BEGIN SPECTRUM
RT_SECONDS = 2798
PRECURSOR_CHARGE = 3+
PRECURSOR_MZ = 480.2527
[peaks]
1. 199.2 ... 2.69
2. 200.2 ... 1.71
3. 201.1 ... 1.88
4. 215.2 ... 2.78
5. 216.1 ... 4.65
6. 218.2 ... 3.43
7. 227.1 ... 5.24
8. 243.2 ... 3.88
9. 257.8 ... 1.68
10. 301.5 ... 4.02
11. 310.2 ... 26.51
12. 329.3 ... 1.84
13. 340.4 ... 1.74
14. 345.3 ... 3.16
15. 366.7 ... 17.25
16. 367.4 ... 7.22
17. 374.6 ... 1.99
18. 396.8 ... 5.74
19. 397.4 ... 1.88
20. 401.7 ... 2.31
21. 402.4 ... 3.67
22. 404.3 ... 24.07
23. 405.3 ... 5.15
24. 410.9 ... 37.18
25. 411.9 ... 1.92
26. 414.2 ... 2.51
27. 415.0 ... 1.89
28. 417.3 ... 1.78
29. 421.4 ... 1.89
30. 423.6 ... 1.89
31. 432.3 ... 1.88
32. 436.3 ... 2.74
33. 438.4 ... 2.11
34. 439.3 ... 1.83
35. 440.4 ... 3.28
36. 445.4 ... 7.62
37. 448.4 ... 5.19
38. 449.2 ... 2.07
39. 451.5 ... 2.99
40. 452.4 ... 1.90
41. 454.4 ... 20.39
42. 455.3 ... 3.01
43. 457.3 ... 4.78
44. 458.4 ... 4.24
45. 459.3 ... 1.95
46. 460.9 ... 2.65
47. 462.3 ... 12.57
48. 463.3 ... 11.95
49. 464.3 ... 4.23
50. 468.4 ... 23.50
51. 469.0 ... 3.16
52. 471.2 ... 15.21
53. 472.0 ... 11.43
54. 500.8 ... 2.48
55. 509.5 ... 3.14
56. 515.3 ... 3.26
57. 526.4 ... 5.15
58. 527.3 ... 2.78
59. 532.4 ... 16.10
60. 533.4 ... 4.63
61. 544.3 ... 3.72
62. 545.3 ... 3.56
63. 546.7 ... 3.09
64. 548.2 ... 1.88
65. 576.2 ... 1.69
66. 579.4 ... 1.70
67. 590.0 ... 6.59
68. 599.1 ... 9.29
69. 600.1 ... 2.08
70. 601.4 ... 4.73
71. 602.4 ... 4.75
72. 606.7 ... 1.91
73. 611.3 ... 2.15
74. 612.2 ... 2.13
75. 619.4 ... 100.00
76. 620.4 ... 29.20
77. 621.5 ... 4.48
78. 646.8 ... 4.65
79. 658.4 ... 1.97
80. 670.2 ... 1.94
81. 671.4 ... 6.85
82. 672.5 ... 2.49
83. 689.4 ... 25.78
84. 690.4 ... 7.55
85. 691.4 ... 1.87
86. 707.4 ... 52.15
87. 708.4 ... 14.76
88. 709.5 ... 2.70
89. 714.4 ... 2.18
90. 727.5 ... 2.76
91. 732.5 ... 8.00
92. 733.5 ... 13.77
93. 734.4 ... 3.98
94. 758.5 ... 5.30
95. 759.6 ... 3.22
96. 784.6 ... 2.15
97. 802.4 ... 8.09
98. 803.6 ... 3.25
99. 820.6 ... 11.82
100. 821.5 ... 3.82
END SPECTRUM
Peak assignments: y2 (218.2), y4 (404.3), y5 (532.4), y6 (619.4), y6 2+ (310.2), y7 (732.5), y7 2+ (366.7), y11 2+ (599.1), b2 (243.2), b4 (457.3), b5 (544.3), b6 (707.4), b7 (820.6), b7 2+ (410.9), b8 2+ (454.4), b6-H2O (689.4), a2 (215.2), y4 13C (405.3), y5 13C (533.4), y6 13C (620.4), b6-H2O 13C (690.4), b6 13C (708.4), b7 13C (821.5)
Peptide: IETISYISQGEAK - very strong
Error: +0.8 ppm
Intensity explained: 58%
Order not fixed by the main ion series: I1-E2, T3-I4, G10-E11, A12-K13

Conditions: The sample material stems from Clostridioides difficile 050-P50-2011. The sample: material: cells (cytoplasmic proteome); genotype: wild type; treatment: low iron; dose: 0.2 µM iron; time: exponential growth phase; medium: Clostridium difficile minimal medium (CDMM). Proteolysis: trypsin. Peptides were fragmented with CID and the spectra were recorded on LTQ Orbitrap Elite. Low-resolution MS/MS; allow 0.5 m/z on fragment masses.